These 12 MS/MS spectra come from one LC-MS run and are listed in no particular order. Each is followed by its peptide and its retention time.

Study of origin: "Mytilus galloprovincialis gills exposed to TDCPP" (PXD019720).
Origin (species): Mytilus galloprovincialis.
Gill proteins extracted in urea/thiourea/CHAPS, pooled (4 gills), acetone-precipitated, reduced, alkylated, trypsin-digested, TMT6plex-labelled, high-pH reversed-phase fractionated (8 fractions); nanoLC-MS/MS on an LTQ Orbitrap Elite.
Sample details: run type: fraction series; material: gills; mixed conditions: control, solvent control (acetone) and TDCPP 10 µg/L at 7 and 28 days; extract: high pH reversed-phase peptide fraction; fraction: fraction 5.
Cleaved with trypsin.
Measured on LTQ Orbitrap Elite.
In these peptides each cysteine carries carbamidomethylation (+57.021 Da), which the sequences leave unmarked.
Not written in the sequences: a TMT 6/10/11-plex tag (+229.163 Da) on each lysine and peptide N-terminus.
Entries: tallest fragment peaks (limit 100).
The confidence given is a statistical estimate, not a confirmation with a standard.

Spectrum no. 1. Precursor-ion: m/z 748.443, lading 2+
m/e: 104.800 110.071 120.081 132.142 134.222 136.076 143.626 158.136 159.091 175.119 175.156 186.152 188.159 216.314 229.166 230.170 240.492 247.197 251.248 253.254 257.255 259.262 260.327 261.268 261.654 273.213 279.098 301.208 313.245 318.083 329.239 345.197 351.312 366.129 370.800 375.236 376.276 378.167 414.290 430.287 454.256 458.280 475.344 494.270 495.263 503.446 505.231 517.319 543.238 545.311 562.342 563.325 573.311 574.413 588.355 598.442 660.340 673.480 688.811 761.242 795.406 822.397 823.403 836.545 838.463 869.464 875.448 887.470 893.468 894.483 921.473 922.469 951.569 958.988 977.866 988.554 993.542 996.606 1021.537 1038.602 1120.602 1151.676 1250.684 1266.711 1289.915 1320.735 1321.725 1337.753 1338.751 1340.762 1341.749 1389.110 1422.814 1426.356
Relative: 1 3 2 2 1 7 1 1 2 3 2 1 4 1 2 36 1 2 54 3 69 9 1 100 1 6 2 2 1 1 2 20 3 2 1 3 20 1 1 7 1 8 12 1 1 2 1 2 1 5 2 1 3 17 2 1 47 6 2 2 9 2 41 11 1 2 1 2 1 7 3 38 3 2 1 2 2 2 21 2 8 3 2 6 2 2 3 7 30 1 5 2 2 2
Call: DLSDYVVVK
Posterior probability: 99%
Ions assigned: 136.076 = imm. Y, 230.170 = cleaved tag, 345.197 = b1, 366.129 = internal SDY, 376.276 = y1, 378.167 = internal DYV, 430.287 = a2, 458.280 = b2, 475.344 = y2, 517.319 = a3, 545.311 = b3, 574.413 = y3, 660.340 = b4, 673.480 = y4, 795.406 = a5, 823.403 = b5, 836.545 = y5, 922.469 = b6, 951.569 = y6, 993.542 = a7, 1021.537 = b7, 1038.602 = y7, 1120.602 = b8, 1151.676 = y8
Eluted at 142.2 min

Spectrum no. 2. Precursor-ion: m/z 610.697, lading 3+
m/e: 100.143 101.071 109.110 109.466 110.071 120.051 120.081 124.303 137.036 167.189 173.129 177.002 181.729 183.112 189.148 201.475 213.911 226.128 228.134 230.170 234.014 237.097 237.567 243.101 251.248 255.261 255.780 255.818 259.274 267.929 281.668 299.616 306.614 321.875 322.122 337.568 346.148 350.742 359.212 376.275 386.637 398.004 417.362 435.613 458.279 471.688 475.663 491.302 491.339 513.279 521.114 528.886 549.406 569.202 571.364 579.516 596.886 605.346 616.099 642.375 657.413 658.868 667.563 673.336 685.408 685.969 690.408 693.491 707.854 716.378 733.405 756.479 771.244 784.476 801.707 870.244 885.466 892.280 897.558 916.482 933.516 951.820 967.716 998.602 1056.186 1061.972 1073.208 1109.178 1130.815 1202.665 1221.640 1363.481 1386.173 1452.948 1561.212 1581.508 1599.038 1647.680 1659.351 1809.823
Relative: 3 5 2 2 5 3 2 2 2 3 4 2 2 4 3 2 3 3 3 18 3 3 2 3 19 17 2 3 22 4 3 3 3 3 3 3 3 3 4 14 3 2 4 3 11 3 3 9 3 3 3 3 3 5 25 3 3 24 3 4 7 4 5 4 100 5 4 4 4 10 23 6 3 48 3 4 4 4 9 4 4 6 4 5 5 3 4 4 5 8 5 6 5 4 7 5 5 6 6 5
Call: EVLNVITVQNDK
Posterior probability: 99%
Ions assigned: 101.071 = imm. Q, 228.134 = internal LN, 230.170 = cleaved tag, 359.212 = b1, 376.275 = y1, 458.279 = b2, 491.302 = y2, 571.364 = b3, 605.346 = y3, 657.413 = a4, 685.408 = b4, 716.378 = y4-NH3, 733.405 = y4, 756.479 = a5, 784.476 = b5, 897.558 = b6, 916.482 = y6-NH3, 933.516 = y6, 998.602 = b7
Eluted at 138.1 min

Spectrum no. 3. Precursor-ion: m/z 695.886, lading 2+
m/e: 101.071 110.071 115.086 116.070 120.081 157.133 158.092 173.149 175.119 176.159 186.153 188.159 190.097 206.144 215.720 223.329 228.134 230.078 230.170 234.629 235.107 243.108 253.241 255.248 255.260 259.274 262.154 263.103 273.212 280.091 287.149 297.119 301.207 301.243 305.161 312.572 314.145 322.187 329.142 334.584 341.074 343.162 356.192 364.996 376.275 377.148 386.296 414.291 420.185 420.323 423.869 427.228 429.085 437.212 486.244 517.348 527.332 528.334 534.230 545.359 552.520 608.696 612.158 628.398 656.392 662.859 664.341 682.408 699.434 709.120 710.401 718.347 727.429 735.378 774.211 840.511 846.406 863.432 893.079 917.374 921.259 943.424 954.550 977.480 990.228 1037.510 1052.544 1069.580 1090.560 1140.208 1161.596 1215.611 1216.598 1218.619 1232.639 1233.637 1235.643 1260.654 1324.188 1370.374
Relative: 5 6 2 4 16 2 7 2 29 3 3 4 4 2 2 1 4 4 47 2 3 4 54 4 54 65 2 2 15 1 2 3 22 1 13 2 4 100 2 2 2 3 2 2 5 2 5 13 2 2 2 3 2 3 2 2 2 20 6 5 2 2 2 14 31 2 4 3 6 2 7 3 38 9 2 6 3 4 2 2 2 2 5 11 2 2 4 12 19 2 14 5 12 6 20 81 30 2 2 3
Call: ALNQALNDFR
Posterior probability: 99%
Ions assigned: 101.071 = imm. Q, 120.081 = imm. F, 158.092 = y1-NH3, 175.119 = y1, 228.134 = internal LN, 230.078 = internal ND, 230.170 = cleaved tag, 235.107 = internal DF-CO, 243.108 = internal NQ, 263.103 = internal DF, 273.212 = a1, 301.207 = b1, 305.161 = y2-NH3, 314.145 = internal NQA, 322.187 = y2, 343.162 = internal LND, 356.192 = internal LNQ, 377.148 = internal NDF, 386.296 = a2, 414.291 = b2, 420.185 = y3-NH3, 427.228 = internal LNQA, 437.212 = y3, 528.334 = b3, 534.230 = y4-NH3, 628.398 = a4, 656.392 = b4, 664.341 = y5, 699.434 = a5, 710.401 = b5-NH3, 718.347 = y6-NH3, 727.429 = b5, 735.378 = y6, 840.511 = b6, 846.406 = y7-NH3, 863.432 = y7, 954.550 = b7, 977.480 = y8, 1069.580 = b8, 1090.560 = y9
Eluted at 124.0 min

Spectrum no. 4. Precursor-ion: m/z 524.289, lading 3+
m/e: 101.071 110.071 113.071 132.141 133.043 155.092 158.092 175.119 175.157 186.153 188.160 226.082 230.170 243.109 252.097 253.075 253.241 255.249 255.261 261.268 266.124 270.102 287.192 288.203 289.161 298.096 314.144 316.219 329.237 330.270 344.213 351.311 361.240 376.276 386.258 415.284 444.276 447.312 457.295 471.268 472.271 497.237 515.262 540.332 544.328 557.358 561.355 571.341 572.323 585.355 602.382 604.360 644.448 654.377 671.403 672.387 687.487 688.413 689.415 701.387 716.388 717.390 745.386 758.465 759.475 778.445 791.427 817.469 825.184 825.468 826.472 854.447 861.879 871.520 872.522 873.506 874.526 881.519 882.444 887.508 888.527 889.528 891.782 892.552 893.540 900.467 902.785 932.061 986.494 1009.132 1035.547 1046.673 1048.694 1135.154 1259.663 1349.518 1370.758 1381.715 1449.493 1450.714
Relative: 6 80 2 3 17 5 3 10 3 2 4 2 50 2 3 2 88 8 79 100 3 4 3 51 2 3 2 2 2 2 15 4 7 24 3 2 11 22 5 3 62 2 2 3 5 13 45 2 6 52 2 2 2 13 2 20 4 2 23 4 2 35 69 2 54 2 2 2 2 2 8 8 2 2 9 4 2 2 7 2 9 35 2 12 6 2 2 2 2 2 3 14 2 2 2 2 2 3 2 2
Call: NQICHQNAK
Posterior probability: 99%
Ions assigned: 101.071 = imm. Q, 110.071 = imm. H, 133.043 = imm. C(cam), 230.170 = cleaved tag, 314.144 = internal QNA, 316.219 = a1, 344.213 = b1, 376.276 = y1, 444.276 = a2, 447.312 = y2, 472.271 = b2, 497.237 = b6-NH3²⁺, 544.328 = y3-NH3, 557.358 = a3, 561.355 = y3, 585.355 = b3, 671.403 = y4-H2O, 672.387 = y4-NH3, 689.415 = y4, 717.390 = a4, 745.386 = b4, 826.472 = y5, 854.447 = a5, 882.444 = b5, 986.494 = y6
Eluted at 31.4 min

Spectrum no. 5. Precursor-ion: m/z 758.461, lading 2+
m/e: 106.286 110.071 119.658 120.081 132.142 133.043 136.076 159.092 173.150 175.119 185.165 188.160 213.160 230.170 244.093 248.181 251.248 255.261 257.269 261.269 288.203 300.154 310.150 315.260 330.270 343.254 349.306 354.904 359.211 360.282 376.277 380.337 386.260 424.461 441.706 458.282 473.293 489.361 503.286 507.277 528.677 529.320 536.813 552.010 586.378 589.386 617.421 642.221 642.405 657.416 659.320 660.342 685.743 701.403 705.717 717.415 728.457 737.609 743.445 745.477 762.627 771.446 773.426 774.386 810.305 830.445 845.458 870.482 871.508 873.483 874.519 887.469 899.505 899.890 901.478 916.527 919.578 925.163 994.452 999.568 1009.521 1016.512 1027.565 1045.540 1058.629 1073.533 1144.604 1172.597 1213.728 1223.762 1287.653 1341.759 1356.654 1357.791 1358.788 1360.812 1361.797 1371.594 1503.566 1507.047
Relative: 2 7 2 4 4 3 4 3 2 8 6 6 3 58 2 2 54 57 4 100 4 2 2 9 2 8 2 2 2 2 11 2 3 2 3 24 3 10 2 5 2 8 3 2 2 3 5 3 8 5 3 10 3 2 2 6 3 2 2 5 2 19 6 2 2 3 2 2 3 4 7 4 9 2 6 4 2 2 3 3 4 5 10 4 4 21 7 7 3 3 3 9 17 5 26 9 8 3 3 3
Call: IDALEQQLK
Posterior probability: 99%
Ions assigned: 230.170 = cleaved tag, 315.260 = a1, 343.254 = b1, 376.277 = y1, 458.282 = b2, 489.361 = y2, 529.320 = b3, 617.421 = y3, 642.405 = b4, 728.457 = y4-NH3, 745.477 = y4, 771.446 = b5, 871.508 = a6, 874.519 = y5, 899.505 = b6, 999.568 = a7, 1027.565 = b7
Eluted at 143.4 min

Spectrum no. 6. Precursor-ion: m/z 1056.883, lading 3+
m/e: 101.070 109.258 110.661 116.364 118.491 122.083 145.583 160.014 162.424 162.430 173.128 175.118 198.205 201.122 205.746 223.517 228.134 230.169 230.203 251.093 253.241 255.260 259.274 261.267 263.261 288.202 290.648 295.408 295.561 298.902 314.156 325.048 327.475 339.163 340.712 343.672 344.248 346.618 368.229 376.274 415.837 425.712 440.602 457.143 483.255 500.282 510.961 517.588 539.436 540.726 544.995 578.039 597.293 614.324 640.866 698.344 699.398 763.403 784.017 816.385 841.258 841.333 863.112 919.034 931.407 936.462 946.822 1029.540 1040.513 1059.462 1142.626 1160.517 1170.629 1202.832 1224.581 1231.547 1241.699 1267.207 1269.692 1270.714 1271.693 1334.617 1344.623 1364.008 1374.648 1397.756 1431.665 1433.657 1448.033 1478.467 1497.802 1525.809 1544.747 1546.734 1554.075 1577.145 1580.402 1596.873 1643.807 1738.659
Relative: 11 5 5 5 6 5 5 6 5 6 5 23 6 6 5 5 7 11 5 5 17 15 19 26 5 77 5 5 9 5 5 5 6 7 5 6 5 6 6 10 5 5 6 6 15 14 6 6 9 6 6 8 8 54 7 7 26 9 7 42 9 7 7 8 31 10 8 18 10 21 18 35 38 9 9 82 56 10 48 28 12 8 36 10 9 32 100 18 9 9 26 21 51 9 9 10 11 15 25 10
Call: RPTDTQELVQQVLSLATQDSDNPDLR
Posterior probability: 99%
Ions assigned: 101.070 = imm. Q, 173.128 = internal LS-CO, 175.118 = y1, 201.122 = internal LS, 228.134 = internal VQ, 230.169 = cleaved tag, 288.202 = y2, 483.255 = y4-NH3, 500.282 = y4, 597.293 = y5-NH3, 614.324 = y5, 699.398 = b4, 763.403 = b11²⁺, 816.385 = y7, 931.407 = y8, 1040.513 = b7-NH3, 1059.462 = y9, 1142.626 = a8, 1160.517 = y10, 1170.629 = b8, 1231.547 = y11, 1241.699 = a9, 1269.692 = b9, 1344.623 = y12, 1397.756 = b10, 1431.665 = y13, 1525.809 = b11, 1544.747 = y14, 1643.807 = y15
Eluted at 208.1 min

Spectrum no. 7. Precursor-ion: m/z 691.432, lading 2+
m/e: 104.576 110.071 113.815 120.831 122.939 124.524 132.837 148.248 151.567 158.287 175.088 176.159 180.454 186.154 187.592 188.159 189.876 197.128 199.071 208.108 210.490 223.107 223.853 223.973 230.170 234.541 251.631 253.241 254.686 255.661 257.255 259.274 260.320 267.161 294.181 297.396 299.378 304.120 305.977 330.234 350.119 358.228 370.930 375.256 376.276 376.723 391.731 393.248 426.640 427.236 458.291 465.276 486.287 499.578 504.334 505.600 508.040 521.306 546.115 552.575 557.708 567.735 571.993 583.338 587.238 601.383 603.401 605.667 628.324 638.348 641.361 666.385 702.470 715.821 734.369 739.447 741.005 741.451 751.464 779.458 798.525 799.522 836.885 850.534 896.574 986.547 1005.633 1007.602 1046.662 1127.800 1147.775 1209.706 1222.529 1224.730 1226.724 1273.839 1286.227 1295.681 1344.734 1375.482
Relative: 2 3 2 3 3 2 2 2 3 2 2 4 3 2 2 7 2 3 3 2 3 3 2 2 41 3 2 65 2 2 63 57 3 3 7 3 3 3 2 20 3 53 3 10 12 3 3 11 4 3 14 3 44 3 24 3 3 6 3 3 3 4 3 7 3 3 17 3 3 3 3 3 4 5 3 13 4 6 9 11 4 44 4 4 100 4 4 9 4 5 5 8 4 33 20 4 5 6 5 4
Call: QQPPVVQK
Posterior probability: 99%
Ions assigned: 230.170 = cleaved tag, 294.181 = internal PPV, 330.234 = a1, 358.228 = b1, 376.276 = y1, 393.248 = internal PPVV, 458.291 = a2, 486.287 = b2, 504.334 = y2, 521.306 = internal PPVVQ, 583.338 = b3, 603.401 = y3, 702.470 = y4, 751.464 = a5, 779.458 = b5, 799.522 = y5, 896.574 = y6, 1007.602 = y7-NH3
Eluted at 69.1 min

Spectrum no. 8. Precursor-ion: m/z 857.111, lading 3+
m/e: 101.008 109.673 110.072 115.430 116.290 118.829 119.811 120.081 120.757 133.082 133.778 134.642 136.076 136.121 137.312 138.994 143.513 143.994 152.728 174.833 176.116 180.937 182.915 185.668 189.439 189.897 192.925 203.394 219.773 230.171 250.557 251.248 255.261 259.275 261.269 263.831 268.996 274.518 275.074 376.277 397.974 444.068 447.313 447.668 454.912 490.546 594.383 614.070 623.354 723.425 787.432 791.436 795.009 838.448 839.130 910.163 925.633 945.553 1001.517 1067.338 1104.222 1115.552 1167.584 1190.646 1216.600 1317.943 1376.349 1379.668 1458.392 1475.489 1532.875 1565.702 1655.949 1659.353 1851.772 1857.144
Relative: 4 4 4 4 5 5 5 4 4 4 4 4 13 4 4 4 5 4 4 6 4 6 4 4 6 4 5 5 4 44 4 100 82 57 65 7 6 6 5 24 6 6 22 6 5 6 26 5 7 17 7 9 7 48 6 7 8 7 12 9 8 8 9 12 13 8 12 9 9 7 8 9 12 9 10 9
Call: WKGDASSYTNYDEFAK
Posterior probability: 99%
Ions assigned: 120.081 = imm. F, 136.076 = imm. Y, 230.171 = cleaved tag, 376.277 = y1, 447.313 = y2, 594.383 = y3, 723.425 = y4, 838.448 = y5, 945.553 = b4, 1001.517 = y6, 1115.552 = y7, 1190.646 = b7, 1216.600 = y8, 1379.668 = y9
Eluted at 133.4 min

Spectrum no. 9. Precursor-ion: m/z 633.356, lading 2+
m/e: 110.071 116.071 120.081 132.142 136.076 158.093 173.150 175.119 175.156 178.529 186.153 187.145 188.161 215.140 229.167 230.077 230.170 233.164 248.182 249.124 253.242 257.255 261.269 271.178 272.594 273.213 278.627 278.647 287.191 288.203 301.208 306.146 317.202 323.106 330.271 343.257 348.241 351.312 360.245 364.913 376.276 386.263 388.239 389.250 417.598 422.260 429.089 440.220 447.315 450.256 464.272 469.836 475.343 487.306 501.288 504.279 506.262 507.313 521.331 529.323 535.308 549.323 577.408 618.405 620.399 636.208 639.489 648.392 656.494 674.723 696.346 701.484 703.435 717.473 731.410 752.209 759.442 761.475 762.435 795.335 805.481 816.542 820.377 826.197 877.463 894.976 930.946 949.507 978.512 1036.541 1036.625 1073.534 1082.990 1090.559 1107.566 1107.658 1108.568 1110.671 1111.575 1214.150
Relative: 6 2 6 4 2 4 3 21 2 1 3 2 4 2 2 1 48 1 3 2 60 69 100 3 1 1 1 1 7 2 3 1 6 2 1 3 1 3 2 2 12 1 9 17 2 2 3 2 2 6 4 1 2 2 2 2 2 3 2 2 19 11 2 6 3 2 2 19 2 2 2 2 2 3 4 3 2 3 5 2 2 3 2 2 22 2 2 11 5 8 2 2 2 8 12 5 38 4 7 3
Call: SAFINDTLR
Posterior probability: 99%
Ions assigned: 120.081 = imm. F, 158.093 = y1-NH3, 175.119 = y1, 230.170 = cleaved tag, 271.178 = y2-NH3, 288.203 = y2, 317.202 = b1, 360.245 = a2, 388.239 = b2, 389.250 = y3, 504.279 = y4, 507.313 = a3, 535.308 = b3, 620.399 = a4, 648.392 = b4, 731.410 = y6, 762.435 = b5, 877.463 = b6, 949.507 = y8, 978.512 = b7
Eluted at 107.2 min

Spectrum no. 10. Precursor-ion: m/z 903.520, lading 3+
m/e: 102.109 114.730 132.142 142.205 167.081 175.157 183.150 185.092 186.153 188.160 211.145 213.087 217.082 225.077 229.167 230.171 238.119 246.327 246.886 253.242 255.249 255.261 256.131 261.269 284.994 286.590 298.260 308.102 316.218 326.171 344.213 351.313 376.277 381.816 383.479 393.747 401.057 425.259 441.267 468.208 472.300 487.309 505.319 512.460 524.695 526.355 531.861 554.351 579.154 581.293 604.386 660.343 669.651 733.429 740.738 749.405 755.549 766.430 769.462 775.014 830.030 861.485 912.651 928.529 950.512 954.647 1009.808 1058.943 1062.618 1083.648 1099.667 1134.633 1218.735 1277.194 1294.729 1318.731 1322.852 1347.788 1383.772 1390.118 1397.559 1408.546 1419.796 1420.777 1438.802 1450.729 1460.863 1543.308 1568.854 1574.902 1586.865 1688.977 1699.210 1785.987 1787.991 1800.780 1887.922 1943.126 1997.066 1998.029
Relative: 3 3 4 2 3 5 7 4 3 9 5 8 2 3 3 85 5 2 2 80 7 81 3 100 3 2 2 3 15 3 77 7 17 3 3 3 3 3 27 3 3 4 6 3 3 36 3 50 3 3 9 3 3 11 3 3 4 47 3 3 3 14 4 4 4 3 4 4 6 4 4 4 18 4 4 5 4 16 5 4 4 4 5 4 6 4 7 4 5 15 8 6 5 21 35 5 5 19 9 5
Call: NPLPDPSAINLEKQEVEK
Posterior probability: 99%
Ions assigned: 230.171 = cleaved tag, 238.119 = internal PSA-H2O, 256.131 = internal PSA, 316.218 = a1, 326.171 = internal LPD, 344.213 = b1, 376.277 = y1, 441.267 = b2, 468.208 = internal PDPSA, 487.309 = y2-H2O, 505.319 = y2, 526.355 = a3, 554.351 = b3, 581.293 = internal PDPSAI, 604.386 = y3, 733.429 = y4, 749.405 = b5-NH3, 766.430 = b5, 861.485 = y5, 950.512 = b7, 1134.633 = b9, 1218.735 = y6, 1347.788 = y7, 1460.863 = y8, 1574.902 = y9, 1943.126 = y13
Eluted at 141.1 min

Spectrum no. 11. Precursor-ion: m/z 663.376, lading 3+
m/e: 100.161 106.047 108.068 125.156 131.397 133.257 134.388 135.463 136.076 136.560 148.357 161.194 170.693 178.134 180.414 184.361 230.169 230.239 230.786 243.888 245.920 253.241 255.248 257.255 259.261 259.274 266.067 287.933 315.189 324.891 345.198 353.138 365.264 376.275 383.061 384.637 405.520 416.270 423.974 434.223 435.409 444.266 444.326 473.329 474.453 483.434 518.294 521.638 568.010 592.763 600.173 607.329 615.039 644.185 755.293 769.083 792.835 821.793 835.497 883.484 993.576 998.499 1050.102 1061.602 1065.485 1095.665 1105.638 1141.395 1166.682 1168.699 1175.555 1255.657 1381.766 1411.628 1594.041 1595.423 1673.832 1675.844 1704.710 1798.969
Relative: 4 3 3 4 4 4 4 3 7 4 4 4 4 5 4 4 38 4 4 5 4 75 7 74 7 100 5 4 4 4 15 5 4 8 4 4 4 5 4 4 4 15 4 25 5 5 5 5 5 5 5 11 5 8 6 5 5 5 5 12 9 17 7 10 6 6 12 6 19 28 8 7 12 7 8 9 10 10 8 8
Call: DVYYIDCKPK
Posterior probability: 99%
Ions assigned: 136.076 = imm. Y, 230.169 = cleaved tag, 345.198 = b1, 376.275 = y1, 416.270 = a2, 444.266 = b2, 473.329 = y2, 607.329 = b3, 883.484 = b5, 998.499 = b6, 1105.638 = y5
Eluted at 105.4 min

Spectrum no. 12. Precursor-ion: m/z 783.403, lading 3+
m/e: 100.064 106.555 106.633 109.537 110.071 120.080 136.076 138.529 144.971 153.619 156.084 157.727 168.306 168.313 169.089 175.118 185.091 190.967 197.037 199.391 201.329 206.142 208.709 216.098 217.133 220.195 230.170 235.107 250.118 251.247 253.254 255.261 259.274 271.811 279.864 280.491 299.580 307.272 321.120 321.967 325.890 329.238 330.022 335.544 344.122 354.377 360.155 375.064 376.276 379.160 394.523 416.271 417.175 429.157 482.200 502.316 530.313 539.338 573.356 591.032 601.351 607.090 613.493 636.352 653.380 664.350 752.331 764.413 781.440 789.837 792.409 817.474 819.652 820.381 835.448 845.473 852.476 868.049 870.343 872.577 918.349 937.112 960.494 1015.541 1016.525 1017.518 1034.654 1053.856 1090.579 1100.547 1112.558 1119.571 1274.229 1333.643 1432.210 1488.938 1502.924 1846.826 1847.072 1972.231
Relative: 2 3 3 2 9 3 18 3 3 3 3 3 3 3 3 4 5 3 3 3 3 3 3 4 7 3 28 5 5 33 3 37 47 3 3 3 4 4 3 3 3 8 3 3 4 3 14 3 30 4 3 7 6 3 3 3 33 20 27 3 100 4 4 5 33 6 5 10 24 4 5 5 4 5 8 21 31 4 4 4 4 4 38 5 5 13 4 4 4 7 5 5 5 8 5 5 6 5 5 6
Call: VSNAPFDGTTNYAQNYK
Posterior probability: 99%
Ions assigned: 120.080 = imm. F, 136.076 = imm. Y, 216.098 = internal TN, 230.170 = cleaved tag, 235.107 = internal YA, 329.238 = b1, 360.155 = internal PFD, 376.276 = y1, 379.160 = internal TNY, 416.271 = b2, 417.175 = internal PFDG, 502.316 = a3, 530.313 = b3, 539.338 = y2, 573.356 = a4, 601.351 = b4, 636.352 = y3-NH3, 653.380 = y3, 764.413 = y4-NH3, 781.440 = y4, 817.474 = a6, 835.448 = y5-NH3, 845.473 = b6, 852.476 = y5, 960.494 = b7, 1015.541 = y6, 1017.518 = b8, 1100.547 = b9-H2O, 1112.558 = y7-NH3
Eluted at 124.9 min